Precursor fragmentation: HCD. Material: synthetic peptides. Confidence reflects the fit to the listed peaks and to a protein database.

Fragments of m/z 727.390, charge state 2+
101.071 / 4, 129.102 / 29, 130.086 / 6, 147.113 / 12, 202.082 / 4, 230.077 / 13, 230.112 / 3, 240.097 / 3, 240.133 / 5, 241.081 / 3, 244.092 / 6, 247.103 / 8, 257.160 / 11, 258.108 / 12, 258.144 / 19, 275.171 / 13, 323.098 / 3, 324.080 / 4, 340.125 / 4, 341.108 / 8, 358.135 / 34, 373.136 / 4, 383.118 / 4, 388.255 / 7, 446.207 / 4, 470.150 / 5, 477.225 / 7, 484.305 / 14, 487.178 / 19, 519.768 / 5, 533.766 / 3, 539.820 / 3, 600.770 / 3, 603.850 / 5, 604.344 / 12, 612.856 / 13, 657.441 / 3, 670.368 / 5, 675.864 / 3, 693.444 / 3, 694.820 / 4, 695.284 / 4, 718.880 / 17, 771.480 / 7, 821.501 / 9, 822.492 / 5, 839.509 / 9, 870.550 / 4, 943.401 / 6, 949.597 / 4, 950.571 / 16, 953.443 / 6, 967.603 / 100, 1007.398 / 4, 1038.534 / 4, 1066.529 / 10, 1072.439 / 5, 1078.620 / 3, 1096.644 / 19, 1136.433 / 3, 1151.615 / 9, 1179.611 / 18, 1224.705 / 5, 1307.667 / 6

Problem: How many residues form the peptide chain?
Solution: It contains 12 residues.

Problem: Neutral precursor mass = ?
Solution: It is 1452.765 Da, since (m/z − 1.00728) × 2 gives that value.

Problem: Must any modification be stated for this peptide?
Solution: The answer is no.

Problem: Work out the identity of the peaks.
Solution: y1 +K 147.113, y2 +Q 275.171, y3 +I 388.255, y5 +RI 657.441, y6 +N 771.480, y7 +V 870.550, y8 +P 967.603, y8^2+ 484.305, y9 +E 1096.644, y10 +Q 1224.705, y10^2+ 612.856, y11^2+ +D 670.368, b2 +ND 230.077, b3 +Q 358.135, b4 +E 487.178, b8 953.443, b8^2+ 477.225, b9 +I 1066.529, b9^2+ 533.766, b10 +I 1179.611, b11 +Q 1307.667, y1-18 129.102, y1-17 130.086, y2-18 257.160, y2-17 258.144, y8-17 950.571, y9-18^2+ 539.820, y10-18^2+ 603.850, y10-17^2+ 604.344, b3-18 340.125, b3-17 341.108, b4-17 470.150, a2 202.082, a9 1038.534, a10 1151.615, precursor-17^2+ 718.880, internal-QE-28 230.112, internal-QE-18 240.097, internal-DQ 244.092, internal-QE 258.108, internal-DQE 373.136, internal-PVNRII 693.444, Imm-Q 101.071

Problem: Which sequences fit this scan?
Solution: {"NDQEPVNRIIQK": "confident"}

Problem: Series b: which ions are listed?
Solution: b2, b3, b4, b8, b9, b10 and b11.

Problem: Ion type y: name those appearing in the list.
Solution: y1, y2, y3, y5, y6, y7, y8, y9, y10 and y11.

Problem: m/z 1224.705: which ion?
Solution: The signal at m/z 1224.705 is annotated y10: the last 10 residues (QEPVNRIIQK), charge 1+.